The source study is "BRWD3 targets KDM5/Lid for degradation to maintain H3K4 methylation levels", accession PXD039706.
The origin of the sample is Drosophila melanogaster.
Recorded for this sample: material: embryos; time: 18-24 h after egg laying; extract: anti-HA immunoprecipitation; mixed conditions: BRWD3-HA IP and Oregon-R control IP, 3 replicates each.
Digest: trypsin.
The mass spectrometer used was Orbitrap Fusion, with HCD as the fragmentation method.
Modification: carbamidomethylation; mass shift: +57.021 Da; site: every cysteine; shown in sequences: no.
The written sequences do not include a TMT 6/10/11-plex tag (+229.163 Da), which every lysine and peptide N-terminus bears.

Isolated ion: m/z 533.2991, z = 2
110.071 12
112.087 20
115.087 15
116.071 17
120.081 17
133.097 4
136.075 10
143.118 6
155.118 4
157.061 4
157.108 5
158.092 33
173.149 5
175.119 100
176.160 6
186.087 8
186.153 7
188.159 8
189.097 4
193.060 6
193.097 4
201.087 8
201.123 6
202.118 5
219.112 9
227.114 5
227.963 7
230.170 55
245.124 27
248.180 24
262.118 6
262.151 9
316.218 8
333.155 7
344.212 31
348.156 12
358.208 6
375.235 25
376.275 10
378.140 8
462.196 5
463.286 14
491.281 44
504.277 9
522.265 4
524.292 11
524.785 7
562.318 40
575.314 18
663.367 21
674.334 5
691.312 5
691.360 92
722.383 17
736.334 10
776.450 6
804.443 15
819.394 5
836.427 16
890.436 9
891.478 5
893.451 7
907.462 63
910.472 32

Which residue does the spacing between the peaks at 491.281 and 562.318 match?
The residue matching the gap of 71.037 is alanine (A), residue mass 71.037.

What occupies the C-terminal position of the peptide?
The residue is arginine (R).

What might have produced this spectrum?
NFAELSR [0.99]

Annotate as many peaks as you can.
112.087 -> immonium R-NH3, 120.081 -> immonium F, 157.108 -> y1-H2O+, 158.092 -> y1-NH3+, 175.119 -> y1+, 201.087 -> internal AE, 201.123 -> internal LS, 219.112 -> internal FA, 230.170 -> tag ion, 245.124 -> y2-NH3+, 262.151 -> y2+, 316.218 -> a1+, 344.212 -> b1+, 348.156 -> internal FAE, 358.208 -> y3-NH3+, 375.235 -> y3+, 463.286 -> a2+, 491.281 -> b2+, 504.277 -> y4+, 524.292 -> precursor-H2O++, 524.785 -> precursor-NH3++, 562.318 -> b3+, 575.314 -> y5+, 663.367 -> a4+, 674.334 -> b4-NH3+, 691.360 -> b4+, 722.383 -> y6+, 776.450 -> a5+, 804.443 -> b5+, 891.478 -> b6+

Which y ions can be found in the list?
y1, y2, y3, y4, y5 and y6.